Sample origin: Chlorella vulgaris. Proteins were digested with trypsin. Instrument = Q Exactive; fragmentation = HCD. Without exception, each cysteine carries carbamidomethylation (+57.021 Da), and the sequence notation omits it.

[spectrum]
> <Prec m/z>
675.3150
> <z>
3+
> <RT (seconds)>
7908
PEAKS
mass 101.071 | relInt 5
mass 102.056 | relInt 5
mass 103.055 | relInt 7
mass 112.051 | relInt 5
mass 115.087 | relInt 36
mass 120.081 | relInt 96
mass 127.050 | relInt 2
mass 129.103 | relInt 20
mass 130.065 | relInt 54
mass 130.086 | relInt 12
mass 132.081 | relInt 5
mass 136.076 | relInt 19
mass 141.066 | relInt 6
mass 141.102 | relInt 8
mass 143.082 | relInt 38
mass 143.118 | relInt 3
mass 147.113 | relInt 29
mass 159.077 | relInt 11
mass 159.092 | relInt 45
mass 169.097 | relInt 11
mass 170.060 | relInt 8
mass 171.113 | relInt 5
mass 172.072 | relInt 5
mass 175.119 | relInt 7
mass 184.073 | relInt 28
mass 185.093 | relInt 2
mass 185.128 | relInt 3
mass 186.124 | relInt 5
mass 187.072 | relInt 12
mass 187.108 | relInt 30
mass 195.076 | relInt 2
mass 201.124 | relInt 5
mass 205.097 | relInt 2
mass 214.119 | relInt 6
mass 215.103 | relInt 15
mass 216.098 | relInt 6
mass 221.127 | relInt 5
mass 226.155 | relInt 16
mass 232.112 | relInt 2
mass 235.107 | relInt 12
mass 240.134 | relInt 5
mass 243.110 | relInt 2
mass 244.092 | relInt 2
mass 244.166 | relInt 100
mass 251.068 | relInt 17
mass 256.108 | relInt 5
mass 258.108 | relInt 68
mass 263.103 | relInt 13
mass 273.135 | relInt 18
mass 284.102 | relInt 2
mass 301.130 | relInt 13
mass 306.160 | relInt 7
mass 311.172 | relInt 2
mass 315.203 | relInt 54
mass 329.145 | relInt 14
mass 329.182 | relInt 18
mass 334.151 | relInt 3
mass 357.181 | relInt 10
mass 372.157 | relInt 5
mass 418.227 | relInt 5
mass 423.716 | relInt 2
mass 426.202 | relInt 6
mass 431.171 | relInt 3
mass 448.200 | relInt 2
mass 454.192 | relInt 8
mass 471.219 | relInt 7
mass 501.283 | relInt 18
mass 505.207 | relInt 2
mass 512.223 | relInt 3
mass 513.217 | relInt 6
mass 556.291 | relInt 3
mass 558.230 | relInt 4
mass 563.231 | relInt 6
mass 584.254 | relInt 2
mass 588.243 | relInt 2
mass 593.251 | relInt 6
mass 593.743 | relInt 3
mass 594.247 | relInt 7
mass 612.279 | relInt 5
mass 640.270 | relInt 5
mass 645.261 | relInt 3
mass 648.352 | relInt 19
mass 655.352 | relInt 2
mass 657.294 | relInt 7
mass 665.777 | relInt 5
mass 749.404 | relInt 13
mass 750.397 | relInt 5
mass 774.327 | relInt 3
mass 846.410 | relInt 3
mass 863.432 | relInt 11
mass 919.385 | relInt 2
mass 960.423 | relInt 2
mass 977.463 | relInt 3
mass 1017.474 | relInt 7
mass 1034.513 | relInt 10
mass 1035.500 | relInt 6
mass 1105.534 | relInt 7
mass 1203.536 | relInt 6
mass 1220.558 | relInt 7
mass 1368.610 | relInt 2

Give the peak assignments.
147.113 y1, 244.166 y2, 315.203 y3, 501.283 y4, 648.352 y5, 749.404 y6, 863.432 y7, 1034.513 y9, 1105.534 y10, 1220.558 y11, 143.082 b2, 258.108 b3, 357.181 b4, 471.219 b5, 657.294 b6, 919.385 b8, 129.103 y1-H2O, 130.086 y1-NH3, 226.155 y2-H2O, 846.410 y7-NH3, 423.716 y7-NH3^2, 1017.474 y9-NH3, 1203.536 y11-NH3, 454.192 b5-NH3, 640.270 b6-NH3, 115.087 a2, 329.182 a4, 141.102 internal AP-CO, 159.077 internal AD-CO, 169.097 internal AP, 172.072 internal GN, 186.124 internal VN-CO, 187.072 internal AD, 187.108 internal DV-CO, 214.119 internal VN, 215.103 internal DV, 216.098 internal NT, 235.107 internal FD-CO, 243.110 internal AGN, 244.092 internal DAG, 263.103 internal FD, 273.135 internal NW-CO, 301.130 internal NW, 329.145 internal DVN, 448.200 internal NWF, 120.081 imm(F), 159.092 imm(W)

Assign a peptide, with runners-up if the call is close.
AADVNWFDAGNNTFWAPK
Conf.: very strong
Next best: n/a

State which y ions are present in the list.
y1, y2, y3, y4, y5, y6, y7, y9, y10 and y11.